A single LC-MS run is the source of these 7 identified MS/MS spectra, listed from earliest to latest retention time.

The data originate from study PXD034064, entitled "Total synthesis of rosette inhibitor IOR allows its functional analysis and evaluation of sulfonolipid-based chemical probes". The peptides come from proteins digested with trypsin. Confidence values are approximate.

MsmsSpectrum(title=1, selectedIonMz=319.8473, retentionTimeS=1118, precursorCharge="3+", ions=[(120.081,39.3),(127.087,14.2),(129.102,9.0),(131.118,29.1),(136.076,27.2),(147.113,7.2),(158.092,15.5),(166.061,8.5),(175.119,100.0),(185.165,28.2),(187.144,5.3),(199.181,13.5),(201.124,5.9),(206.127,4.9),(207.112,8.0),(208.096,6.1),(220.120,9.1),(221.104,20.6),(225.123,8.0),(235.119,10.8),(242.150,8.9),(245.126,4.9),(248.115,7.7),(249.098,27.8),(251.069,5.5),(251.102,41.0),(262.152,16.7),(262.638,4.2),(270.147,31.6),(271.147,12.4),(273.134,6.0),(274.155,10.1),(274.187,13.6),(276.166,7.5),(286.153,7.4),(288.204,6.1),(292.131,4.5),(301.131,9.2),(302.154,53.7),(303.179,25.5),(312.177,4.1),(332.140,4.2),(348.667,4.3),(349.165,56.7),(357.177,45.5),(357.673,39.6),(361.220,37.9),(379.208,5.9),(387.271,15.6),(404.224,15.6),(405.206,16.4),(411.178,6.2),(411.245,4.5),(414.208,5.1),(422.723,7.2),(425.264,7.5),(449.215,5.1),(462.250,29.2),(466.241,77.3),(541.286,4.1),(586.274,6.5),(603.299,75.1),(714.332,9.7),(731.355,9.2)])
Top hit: ILQHYQR
How sure: very high
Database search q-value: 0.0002
Peaks accounted for: y1 = 175.119, y2 = 303.179, y3 = 466.241, y4 = 603.299, y4^2+ = 302.154, y5 = 731.355, y6^2+ = 422.723, y1-NH3 = 158.092, y2-NH3 = 286.153, y3-NH3 = 449.215, y4-NH3 = 586.274, y5-NH3 = 714.332, y5-NH3^2+ = 357.673, y6-NH3^2+ = 414.208, a2 = 199.181, internal LQ = 242.150, internal HY-CO = 273.134, internal YQ = 292.131, internal HY = 301.131, internal LQH = 379.208, imm. Y = 136.076

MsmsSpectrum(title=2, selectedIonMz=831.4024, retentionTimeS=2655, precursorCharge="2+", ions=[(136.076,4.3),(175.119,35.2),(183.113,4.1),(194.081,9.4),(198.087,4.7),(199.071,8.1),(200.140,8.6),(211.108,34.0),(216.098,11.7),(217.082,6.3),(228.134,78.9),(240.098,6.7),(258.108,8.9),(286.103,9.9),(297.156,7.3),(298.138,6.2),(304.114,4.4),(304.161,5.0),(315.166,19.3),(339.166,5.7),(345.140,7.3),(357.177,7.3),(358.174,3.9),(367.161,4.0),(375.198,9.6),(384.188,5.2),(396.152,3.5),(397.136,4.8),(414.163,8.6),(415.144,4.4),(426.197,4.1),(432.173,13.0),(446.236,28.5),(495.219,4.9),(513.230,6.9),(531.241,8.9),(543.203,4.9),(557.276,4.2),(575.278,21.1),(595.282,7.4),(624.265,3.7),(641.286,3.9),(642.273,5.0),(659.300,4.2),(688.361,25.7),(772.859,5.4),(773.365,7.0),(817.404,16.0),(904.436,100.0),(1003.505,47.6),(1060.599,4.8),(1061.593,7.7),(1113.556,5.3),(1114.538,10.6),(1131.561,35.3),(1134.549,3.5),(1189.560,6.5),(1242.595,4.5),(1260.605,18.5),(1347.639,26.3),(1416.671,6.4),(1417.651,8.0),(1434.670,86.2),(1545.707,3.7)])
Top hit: VQSSEQVSEIEAAER
How sure: very high
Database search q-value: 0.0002
Peaks accounted for: y1 = 175.119, y2 = 304.161, y3 = 375.198, y4 = 446.236, y5 = 575.278, y6 = 688.361, y7 = 817.404, y8 = 904.436, y9 = 1003.505, y10 = 1131.561, y11 = 1260.605, y12 = 1347.639, y13 = 1434.670, b2 = 228.134, b3 = 315.166, b5 = 531.241, b6 = 659.300, y3-NH3 = 358.174, y10-H2O = 1113.556, y10-NH3 = 1114.538, y11-H2O = 1242.595, y13-H2O = 1416.671, y13-NH3 = 1417.651, y14-NH3 = 1545.707, y14-H2O^2+ = 772.859, b2-NH3 = 211.108, b3-H2O = 297.156, b3-NH3 = 298.138, b4-H2O = 384.188, b5-H2O = 513.230, b6-H2O = 641.286, b6-NH3 = 642.273, a2 = 200.140, internal QS-H2O = 198.087, internal SE-H2O = 199.071, internal QS = 216.098, internal SE = 217.082, internal EQ-H2O = 240.098, internal EQ = 258.108, internal SSE-H2O = 286.103, internal SSE = 304.114, internal EQV-H2O = 339.166, internal SEQ = 345.140, internal EQV = 357.177, internal QSSE = 432.173, y14-H2O^2+ isotope = 773.365

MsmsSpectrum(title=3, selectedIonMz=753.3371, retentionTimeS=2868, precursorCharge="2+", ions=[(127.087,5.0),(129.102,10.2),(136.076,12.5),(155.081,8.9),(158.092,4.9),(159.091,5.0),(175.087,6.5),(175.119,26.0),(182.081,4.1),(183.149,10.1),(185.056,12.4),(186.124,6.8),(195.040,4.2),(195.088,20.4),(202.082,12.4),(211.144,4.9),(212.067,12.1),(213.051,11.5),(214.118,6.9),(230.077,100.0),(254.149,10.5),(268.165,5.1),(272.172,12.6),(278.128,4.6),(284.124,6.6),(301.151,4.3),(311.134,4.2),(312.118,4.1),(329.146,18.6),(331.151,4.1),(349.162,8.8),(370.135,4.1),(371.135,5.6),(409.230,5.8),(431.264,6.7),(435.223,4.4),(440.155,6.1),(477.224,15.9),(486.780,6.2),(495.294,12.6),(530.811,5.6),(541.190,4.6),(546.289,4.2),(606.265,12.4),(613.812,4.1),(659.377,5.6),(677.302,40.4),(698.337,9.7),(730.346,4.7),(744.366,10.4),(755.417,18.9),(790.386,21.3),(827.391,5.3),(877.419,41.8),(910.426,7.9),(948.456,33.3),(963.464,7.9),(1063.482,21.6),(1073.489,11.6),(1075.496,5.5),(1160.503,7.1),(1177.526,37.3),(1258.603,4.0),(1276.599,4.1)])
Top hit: DNVNDASIAEQACR
How sure: high
Peaks accounted for: y1 = 175.119, y2 = 278.128, y3 = 349.162, y4 = 477.224, y5 = 606.265, y6 = 677.302, y7 = 790.386, y8 = 877.419, y9 = 948.456, y10 = 1063.482, y11 = 1177.526, y12 = 1276.599, b2 = 230.077, b3 = 329.146, y1-NH3 = 158.092, y11-NH3 = 1160.503, b2-H2O = 212.067, b2-NH3 = 213.051, b3-H2O = 311.134, b3-NH3 = 312.118, b5-NH3 = 541.190, a2 = 202.082, a3 = 301.151, internal NV-CO = 186.124, internal NV = 214.118

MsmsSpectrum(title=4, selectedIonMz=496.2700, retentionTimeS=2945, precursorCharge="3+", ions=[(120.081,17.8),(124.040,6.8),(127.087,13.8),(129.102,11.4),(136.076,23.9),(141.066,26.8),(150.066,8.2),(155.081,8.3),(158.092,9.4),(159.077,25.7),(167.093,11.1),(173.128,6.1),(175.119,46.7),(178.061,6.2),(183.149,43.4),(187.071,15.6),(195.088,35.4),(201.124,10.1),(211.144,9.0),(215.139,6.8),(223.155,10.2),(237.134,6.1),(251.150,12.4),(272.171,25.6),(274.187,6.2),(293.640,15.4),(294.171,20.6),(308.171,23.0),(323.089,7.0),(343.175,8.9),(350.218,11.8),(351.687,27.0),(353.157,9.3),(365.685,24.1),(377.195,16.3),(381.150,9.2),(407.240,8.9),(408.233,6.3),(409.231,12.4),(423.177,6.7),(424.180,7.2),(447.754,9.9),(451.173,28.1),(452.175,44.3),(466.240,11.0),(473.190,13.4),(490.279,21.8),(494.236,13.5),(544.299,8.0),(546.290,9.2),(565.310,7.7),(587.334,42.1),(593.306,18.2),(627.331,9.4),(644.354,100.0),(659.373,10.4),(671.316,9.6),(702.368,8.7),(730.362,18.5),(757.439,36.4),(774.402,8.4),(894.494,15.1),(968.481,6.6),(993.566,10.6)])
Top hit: GEGHIVHLGPLCVR
How sure: high
Peaks accounted for: y1 = 175.119, y2 = 274.187, y3 = 377.195, y4 = 490.279, y5 = 587.334, y5^2+ = 294.171, y6 = 644.354, y7 = 757.439, y8 = 894.494, y8^2+ = 447.754, y9 = 993.566, b2 = 187.071, b4 = 381.150, b5 = 494.236, b6 = 593.306, b7 = 730.362, b7^2+ = 365.685, y1-NH3 = 158.092, y6-NH3 = 627.331, a2 = 159.077, a4 = 353.157, a5 = 466.240, a6 = 565.310, a7 = 702.368, internal GP-CO = 127.087, internal GP = 155.081, internal GH-CO = 167.093, internal PL-CO = 183.149, internal GH = 195.088, internal PL = 211.144, internal HI-CO = 223.155, internal VH = 237.134, internal HI = 251.150, internal GHI = 308.171, internal HIV = 350.218, internal GHIV = 407.240

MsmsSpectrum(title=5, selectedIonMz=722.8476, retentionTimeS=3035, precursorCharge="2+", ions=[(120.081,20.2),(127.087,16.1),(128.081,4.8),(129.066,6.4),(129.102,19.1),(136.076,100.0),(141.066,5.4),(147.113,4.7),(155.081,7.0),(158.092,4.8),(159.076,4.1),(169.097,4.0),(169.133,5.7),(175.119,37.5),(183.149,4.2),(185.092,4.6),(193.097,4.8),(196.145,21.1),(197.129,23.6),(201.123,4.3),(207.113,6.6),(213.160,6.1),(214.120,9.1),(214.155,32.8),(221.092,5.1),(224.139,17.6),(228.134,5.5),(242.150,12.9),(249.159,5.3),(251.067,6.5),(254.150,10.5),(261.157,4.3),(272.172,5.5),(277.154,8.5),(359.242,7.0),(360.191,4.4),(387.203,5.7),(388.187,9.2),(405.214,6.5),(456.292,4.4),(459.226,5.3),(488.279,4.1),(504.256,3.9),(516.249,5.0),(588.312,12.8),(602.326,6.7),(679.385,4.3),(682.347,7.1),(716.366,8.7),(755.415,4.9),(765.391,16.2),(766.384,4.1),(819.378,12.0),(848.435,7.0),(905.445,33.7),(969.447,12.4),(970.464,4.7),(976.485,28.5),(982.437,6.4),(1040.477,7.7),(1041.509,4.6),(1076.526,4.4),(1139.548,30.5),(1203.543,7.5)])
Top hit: QLYAGM(ox)YNEALR
How sure: very high
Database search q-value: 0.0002
Peaks accounted for: y1 = 175.119, y3 = 359.242, y4 = 488.279, y5 = 602.326, y6 = 765.391, y8 = 969.447, y9 = 1040.477, y10 = 1203.543, b2 = 242.150, b3 = 405.214, y1-NH3 = 158.092, y8-CH4SO = 905.445, y9-CH4SO = 976.485, y10-CH4SO = 1139.548, b2-H2O = 224.139, b3-H2O = 387.203, b3-NH3 = 388.187, b4-NH3 = 459.226, b5-NH3 = 516.249, a2 = 214.155, internal AG = 129.066, internal LY-CO = 249.159, internal LY = 277.154, imm. Y = 136.076

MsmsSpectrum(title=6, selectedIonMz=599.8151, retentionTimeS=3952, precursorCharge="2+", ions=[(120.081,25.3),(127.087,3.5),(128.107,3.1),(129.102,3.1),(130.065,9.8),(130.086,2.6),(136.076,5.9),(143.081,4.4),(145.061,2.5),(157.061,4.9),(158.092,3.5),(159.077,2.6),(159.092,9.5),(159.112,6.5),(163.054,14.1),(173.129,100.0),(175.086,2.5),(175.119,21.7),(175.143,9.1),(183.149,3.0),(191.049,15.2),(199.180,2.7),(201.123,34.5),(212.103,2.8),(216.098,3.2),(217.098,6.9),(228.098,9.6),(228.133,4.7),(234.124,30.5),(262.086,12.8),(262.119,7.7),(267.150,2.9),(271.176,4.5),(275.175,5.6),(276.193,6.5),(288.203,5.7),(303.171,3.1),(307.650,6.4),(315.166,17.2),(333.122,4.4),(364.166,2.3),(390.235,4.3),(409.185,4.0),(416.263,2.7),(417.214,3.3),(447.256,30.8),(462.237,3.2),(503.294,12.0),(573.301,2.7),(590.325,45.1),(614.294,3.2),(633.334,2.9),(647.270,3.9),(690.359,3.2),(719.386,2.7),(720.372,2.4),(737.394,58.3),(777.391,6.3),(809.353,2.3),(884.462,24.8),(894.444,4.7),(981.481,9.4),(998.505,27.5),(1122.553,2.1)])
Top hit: SLNFFSSQLR
How sure: very high
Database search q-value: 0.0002
Peaks accounted for: y1 = 175.119, y2 = 288.203, y3 = 416.263, y4 = 503.294, y5 = 590.325, y6 = 737.394, y7 = 884.462, y8 = 998.505, b2 = 201.123, b3 = 315.166, b4 = 462.237, y1-NH3 = 158.092, y2-NH3 = 271.176, y5-NH3 = 573.301, y6-H2O = 719.386, y6-NH3 = 720.372, y8-NH3 = 981.481, a2 = 173.129, internal SQ = 216.098, internal LN = 228.133, internal NF-CO = 234.124, internal NF = 262.119, internal NFF = 409.185, imm. F = 120.081

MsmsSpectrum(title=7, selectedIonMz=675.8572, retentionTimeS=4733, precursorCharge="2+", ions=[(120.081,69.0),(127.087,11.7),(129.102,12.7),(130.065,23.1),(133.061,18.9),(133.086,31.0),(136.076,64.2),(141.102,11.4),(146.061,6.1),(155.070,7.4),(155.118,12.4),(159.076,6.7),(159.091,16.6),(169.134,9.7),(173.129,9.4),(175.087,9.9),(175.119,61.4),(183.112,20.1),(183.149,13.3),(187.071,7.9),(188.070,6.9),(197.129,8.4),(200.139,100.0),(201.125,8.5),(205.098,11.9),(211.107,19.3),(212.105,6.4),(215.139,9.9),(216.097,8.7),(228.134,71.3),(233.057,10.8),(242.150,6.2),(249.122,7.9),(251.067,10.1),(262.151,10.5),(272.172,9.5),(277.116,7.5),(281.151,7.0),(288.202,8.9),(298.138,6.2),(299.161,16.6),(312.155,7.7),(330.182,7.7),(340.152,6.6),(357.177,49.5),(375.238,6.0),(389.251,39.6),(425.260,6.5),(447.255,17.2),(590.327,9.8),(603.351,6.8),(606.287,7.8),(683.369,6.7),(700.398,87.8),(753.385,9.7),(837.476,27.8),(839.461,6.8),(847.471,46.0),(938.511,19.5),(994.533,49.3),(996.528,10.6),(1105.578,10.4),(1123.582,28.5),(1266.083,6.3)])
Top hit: NLEFFPVDTLR
How sure: very high
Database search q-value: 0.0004
Peaks accounted for: y1 = 175.119, y2 = 288.202, y3 = 389.251, y5 = 603.351, y6 = 700.398, y7 = 847.471, y8 = 994.533, y9 = 1123.582, b2 = 228.134, b3 = 357.177, y6-NH3 = 683.369, y9-H2O = 1105.578, b2-NH3 = 211.107, b3-NH3 = 340.152, a2 = 200.139, internal PV-CO = 169.134, internal PV = 197.129, internal TL = 215.139, internal PVD = 312.155, imm. F = 120.081